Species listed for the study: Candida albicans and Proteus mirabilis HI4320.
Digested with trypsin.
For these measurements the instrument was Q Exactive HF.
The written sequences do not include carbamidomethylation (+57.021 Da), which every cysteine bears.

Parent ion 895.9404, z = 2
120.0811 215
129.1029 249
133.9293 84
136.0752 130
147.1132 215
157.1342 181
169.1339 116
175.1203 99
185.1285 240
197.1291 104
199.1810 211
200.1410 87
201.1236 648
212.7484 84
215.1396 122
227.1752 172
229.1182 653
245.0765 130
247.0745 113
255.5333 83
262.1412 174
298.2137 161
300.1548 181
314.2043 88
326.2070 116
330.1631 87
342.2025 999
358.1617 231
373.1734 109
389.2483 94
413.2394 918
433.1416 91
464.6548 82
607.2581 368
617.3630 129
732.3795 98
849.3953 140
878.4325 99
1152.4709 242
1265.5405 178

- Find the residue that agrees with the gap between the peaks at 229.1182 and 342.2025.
  The distance between the peaks is 113.0843, which fits the residue mass of leucine or isoleucine (L/I), 113.0841.

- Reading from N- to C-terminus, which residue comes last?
  K, lysine.

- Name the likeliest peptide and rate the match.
  DIIAILGMDELSEEDK 99%

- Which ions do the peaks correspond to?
  y1-H2O	129.1029
y1	147.1132
int. IA-CO	157.1342
int. IA	185.1285
int. II-CO	199.1810
a2	201.1236
int. II	227.1752
b2	229.1182
int. DE	245.0765
int. MD	247.0745
y2	262.1412
int. IIA	298.2137
a3	314.2043
b3	342.2025
int. DEL	358.1617
y3-H2O	373.1734
b4	413.2394
int. GMDE	433.1416
y5	607.2581
y10	1152.4709

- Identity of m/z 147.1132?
  m/z: 147.1132 | Ion: y1 | Description: the last residue (K), charge 1+